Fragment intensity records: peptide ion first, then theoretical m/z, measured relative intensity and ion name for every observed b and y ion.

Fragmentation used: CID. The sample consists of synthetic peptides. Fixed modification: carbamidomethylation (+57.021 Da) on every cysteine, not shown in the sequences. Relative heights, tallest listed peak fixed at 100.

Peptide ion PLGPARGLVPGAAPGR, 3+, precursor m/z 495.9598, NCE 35
175.119 <2.00%> y1
211.144 <8.00%> b2
268.166 <3.00%> b3
296.682 <3.00%> b6^2+
313.174 <95.02%> y7^2+
325.193 <3.00%> b7^2+
329.193 <8.00%> y3
362.709 <6.00%> y8^2+
365.218 <3.00%> b4
381.735 <11.00%> b8^2+
400.230 <8.00%> y4
419.251 <4.00%> y9^2+
431.269 <50.00%> b9^2+
436.255 <4.00%> b5
447.761 <5.00%> y10^2+
471.267 <17.00%> y5
479.795 <25.00%> b10^2+
508.306 <3.00%> b11^2+
525.812 <2.00%> y11^2+
528.289 <23.00%> y6
543.825 <5.00%> b12^2+
561.331 <5.00%> y12^2+
579.343 <40.99%> b13^2+
592.357 <6.00%> b6
609.857 <12.00%> y13^2+
625.342 <56.98%> y7
627.870 <7.00%> b14^2+
638.368 <100.00%> y14^2+
649.378 <5.00%> b7
656.380 <5.00%> b15^2+
694.910 <18.99%> y15^2+
724.410 <2.00%> y8
762.462 <9.00%> b8
861.531 <54.00%> b9
894.516 <2.00%> y10

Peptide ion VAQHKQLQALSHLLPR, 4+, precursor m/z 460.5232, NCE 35
171.113 <7.78%> b2
175.119 <6.67%> y1
241.482 <1.11%> y6^3+
249.674 <5.55%> y4^2+
272.172 <15.55%> y2
279.176 <1.11%> y7^3+
299.171 <3.33%> b3
311.847 <2.22%> b8^3+
318.203 <10.00%> y5^2+
345.542 <2.22%> y9^3+
346.696 <8.89%> b6^2+
361.719 <5.55%> y6^2+
373.221 <2.22%> b10^3+
383.236 <3.33%> y10^3+
385.256 <34.45%> y3
402.231 <4.44%> b11^3+
403.238 <7.78%> b7^2+
418.261 <18.88%> y7^2+
425.923 <6.67%> y11^3+
436.230 <56.69%> b4
447.918 <31.10%> b12^3+
453.780 <42.21%> y8^2+
467.267 <1.11%> b8^2+
468.621 <5.55%> y12^3+
485.612 <8.89%> b13^3+
498.340 <27.78%> y4
502.785 <5.55%> b9^2+
514.307 <85.55%> y13^3+
517.809 <11.11%> y9^2+
523.307 <7.78%> b14^3+
555.658 <2.22%> b15^3+
556.993 <15.55%> y14^3+
559.327 <11.11%> b10^2+
564.325 <6.67%> b5
574.351 <20.00%> y10^2+
580.672 <100.00%> y15^3+
602.844 <13.33%> b11^2+
635.399 <6.67%> y5
638.380 <6.67%> y11^2+
671.373 <31.10%> b12^2+
692.384 <2.22%> b6
702.428 <8.89%> y12^2+
722.431 <4.44%> y6
727.915 <2.22%> b13^2+
770.957 <1.11%> y13^2+
784.457 <2.22%> b14^2+
834.986 <1.11%> y14^2+
835.515 <1.11%> y7
906.552 <1.11%> y8

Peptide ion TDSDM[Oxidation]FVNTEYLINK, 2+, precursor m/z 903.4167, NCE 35
261.156 <6.59%> y2
304.114 <1.10%> b3
374.240 <19.78%> y3
419.141 <3.30%> b4
440.742 <2.20%> y7^2+
487.324 <21.97%> y4
497.764 <4.39%> y8^2+
547.298 <2.20%> y9^2+
566.176 <8.79%> b5
620.832 <3.30%> y10^2+
650.387 <30.76%> y5
694.350 <4.39%> y11^2+
713.245 <14.28%> b6
751.863 <8.79%> y12^2+
779.430 <23.07%> y6
795.379 <20.87%> y13^2+
812.313 <38.45%> b7
852.893 <6.59%> y14^2+
880.477 <38.45%> y7
926.356 <7.69%> b8
994.520 <100.00%> y8
1027.404 <12.08%> b9
1093.589 <52.73%> y9
1156.446 <13.18%> b10
1240.657 <32.96%> y10
1319.510 <12.08%> b11
1387.693 <12.08%> y11
1432.594 <16.48%> b12
1502.720 <4.39%> y12
1545.678 <30.76%> b13
1589.752 <2.20%> y13
1659.721 <7.69%> b14

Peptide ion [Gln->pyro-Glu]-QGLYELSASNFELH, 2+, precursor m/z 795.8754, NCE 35
269.161 <3.00%> y2
398.203 <14.00%> y3
409.196 <3.00%> y7^2+
445.208 <18.01%> b4
509.254 <3.00%> y9^2+
545.272 <18.99%> y4
573.775 <4.00%> y10^2+
574.251 <58.01%> b5
655.307 <7.00%> y11^2+
659.315 <36.01%> y5
687.335 <62.99%> b6
711.849 <4.00%> y12^2+
740.359 <6.00%> y13^2+
746.347 <87.99%> y6
774.367 <35.01%> b7
817.384 <41.99%> y7
845.404 <9.00%> b8
904.416 <100.00%> y8
932.436 <18.01%> b9
1017.500 <40.99%> y9
1046.479 <3.00%> b10
1146.543 <13.00%> y10
1193.547 <21.00%> b11
1322.590 <3.00%> b12
1435.674 <4.00%> b13

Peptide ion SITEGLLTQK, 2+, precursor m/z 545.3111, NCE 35
201.123 <27.00%> b2
275.171 <5.00%> y2
301.697 <2.00%> y5^2+
302.171 <11.00%> b3
330.208 <3.00%> y6^2+
376.219 <56.98%> y3
394.729 <3.00%> y7^2+
431.214 <13.00%> b4
445.253 <75.98%> y8^2+
488.235 <45.00%> b5
489.303 <54.00%> y4
501.795 <12.00%> y9^2+
601.319 <21.00%> b6
602.387 <26.00%> y5
659.409 <45.00%> y6
714.403 <28.00%> b7
788.451 <26.00%> y7
815.451 <6.00%> b8
889.499 <100.00%> y8
943.509 <8.00%> b9